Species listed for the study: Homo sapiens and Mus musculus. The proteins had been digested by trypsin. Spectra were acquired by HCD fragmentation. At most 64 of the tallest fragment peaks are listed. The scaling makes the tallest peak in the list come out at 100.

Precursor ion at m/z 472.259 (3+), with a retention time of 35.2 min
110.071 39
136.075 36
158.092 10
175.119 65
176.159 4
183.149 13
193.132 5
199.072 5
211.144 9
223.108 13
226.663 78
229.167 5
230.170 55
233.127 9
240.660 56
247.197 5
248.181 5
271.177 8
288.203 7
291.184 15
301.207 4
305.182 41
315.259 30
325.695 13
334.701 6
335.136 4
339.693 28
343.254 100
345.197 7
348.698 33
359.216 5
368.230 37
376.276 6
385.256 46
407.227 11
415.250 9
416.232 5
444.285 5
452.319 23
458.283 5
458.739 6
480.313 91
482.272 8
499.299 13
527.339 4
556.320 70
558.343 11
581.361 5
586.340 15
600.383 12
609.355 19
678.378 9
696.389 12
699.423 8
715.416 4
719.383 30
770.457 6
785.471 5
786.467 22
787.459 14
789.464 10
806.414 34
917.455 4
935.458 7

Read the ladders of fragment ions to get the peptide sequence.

The precursor, m/z 472.259 with charge state 3+, has neutral mass 1413.755 Da.

From a start of water plus a proton (19.018), the y ions read from the C-terminal end:
y1 175.119: +156.101 = R
y2 288.203: +113.084 = L/I
y3 385.256: +97.053 = P
y4 499.299: +114.043 = N
y5 556.320: +57.021 = G
y6 719.383: +163.063 = Y
y7 806.414: +87.031 = S
y8 935.458: +129.044 = E
The whole peptide (MH+) lies 479.30 above the last y ion, matching a gap (could be H + L/I, after taking off the terminal +229.16, in either order)

The b series is read from the N-terminus and starts from a proton (1.007):
b1 343.254: +342.247 = L/I with the terminal +229.16
b2 480.313: +137.059 = H
b3 609.355: +129.042 = E
b4 696.389: +87.034 = S

Assigned peptide [+229.1629]-LHESYGNPLR, theoretical mass 1413.757 Da. Telling L from I takes more than these masses.

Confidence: 0.99
Interpreted peaks:
mz,ion
110.071,Imm-H
136.075,Imm-Y
158.092,y1-NH3
175.119,y1
183.149,PL-CO internal
193.132,y3²⁺
211.144,PL internal
230.170,tag ion
240.660,b2²⁺
271.177,y2-NH3
288.203,y2
305.182,b3²⁺
315.259,a1
335.136,YGN internal
339.693,b4-H2O²⁺
343.254,b1
348.698,b4²⁺
368.230,y3-NH3
385.256,y3
452.319,a2
458.739,b6²⁺
480.313,b2
482.272,y4-NH3
499.299,y4
556.320,y5
581.361,a3
609.355,b3
678.378,b4-H2O
696.389,b4
719.383,y6
806.414,y7
917.455,y8-H2O
935.458,y8